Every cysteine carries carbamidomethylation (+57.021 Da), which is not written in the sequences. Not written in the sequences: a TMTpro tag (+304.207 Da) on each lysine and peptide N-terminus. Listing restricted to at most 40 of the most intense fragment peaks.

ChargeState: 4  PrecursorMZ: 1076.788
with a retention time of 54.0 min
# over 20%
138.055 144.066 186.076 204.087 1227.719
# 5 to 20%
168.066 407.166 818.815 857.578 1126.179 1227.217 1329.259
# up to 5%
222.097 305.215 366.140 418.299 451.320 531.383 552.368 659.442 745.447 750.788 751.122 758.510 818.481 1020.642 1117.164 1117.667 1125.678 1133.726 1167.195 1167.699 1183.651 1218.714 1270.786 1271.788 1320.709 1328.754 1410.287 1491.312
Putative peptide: LLQVVYLHSNNITK with an N-glycan of about 2054 Da, composition not settled
Confidence: high, 90%
Measured neutral mass: 4303.123 Da
Marked peaks: ox HexNAc fragment (138.06); ox HexNAc fragment (144.07); ox HexNAc-2H2O (168.07); ox HexNAc-H2O (186.08); ox HexNAc (204.09); whole tag (305.22); ox HexHexNAc (366.14); b1+ (418.30); y1+ (451.32); b2+ (531.38); y2+ (552.37); b3+ (659.44); Y0+++ (750.79); Y0+++ isotope (751.12); b4+ (758.51); Y1+++ (818.48); Y1+++ isotope (818.82); b5+ (857.58); b6+ (1020.64); Y0++ (1125.68); Y0++ isotope (1126.18); b7+ (1133.73); Y1++ (1227.22); Y1++ isotope (1227.72); b8+ (1270.79); b8+ isotope (1271.79); Y2++ (1328.75)

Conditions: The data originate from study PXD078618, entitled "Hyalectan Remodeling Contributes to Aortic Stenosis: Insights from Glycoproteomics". The analysed material came from Homo sapiens. The sample: material: aortic valve leaflet; extract: guanidine HCl extract, glycopeptide enriched (HILIC-Z); multiplexed groups: control valve, noncalcified and calcified regions of diseased valve, pooled reference. Protease used: trypsin. Fragmentation was carried out by HCD, with Orbitrap Ascend as the instrument.